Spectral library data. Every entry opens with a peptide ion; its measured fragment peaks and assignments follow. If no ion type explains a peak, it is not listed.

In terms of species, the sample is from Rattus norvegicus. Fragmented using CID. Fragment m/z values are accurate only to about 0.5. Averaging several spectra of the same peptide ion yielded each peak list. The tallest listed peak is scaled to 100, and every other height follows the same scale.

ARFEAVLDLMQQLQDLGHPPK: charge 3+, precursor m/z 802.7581
341.2 34 [y3]
648.4 13 [y6]
674.4 9 [b6]
753.2 11 [y13(2+)]
763.4 10 [y7]
787.5 15 [b7]
891.4 11 [y8]
892.4 7 [y8 iso1]
902.4 24 [b8]
903.5 14 [b8 iso1]
952.3 11 [y17(2+)]
1004.5 11 [y9]
1015.5 16 [b9]
1033.7 100 [b18(2+)]
1146.6 14 [b10]
1147.5 9 [b10 iso1]
ID confidence: secure

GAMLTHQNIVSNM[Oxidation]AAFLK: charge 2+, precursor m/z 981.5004
407.4 5 [y3]
611.4 6 [b6]
739.4 10 [b7]
744.9 6 [y13(2+)]
810.5 6 [y7]
853.3 8 [b8]
897.5 20 [y8]
898.5 9 [y8 iso1]
917.7 6 [y16(2+)]
949.5 100 [b9-NH3]
966.5 22 [b9]
967.4 14 [b9 iso1]
1065.6 19 [b10]
1066.6 10 [b10 iso1]
1152.5 5 [b11]
1223.7 11 [y11]
1224.8 6 [y11 iso1]
1334.7 5 [y12-NH3]
1351.8 6 [y12]
1352.7 5 [y12 iso1]
1488.8 5 [y13]
1555.8 5 [b15]
ID confidence: secure

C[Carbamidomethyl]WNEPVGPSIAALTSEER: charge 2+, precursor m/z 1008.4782
347.1 7 [b2]
461.1 8 [b3]
520.3 10 [y4]
573.3 12 [b4-NH3]
590.2 29 [b4]
591.3 6 [b4 iso1]
621.3 31 [y5]
622.3 7 [y5 iso1]
714.1 12 [y14(2+)]
734.4 17 [y6]
735.5 7 [y6 iso1]
769.3 10 [b6-NH3]
786.3 21 [b6]
805.5 22 [y7]
806.5 9 [y7 iso1]
825.4 5 [b7-H2O]
826.5 12 [y16-H2O(2+) or b7-NH3]
843.4 20 [b7]
844.4 6 [b7 iso1]
876.4 36 [y8]
877.5 14 [y8 iso1]
989.4 16 [y9]
1123.5 7 [b10-NH3]
1140.5 13 [b10]
1141.5 5 [b10 iso1]
1173.6 35 [y11]
1174.6 17 [y11 iso1]
1211.5 8 [b11]
1212.4 7 [b11 iso1]
1230.6 85 [y12]
1231.6 40 [y12 iso1]
1282.5 8 [b12]
1329.8 7 [y13]
1378.5 6 [b13-NH3]
1395.7 17 [b13]
1396.6 6 [b13 iso1]
1426.7 100 [y14]
1427.8 61 [y14 iso1]
1555.9 9 [y15]
1556.8 6 [y15 iso1]
1669.8 7 [y16]
ID confidence: secure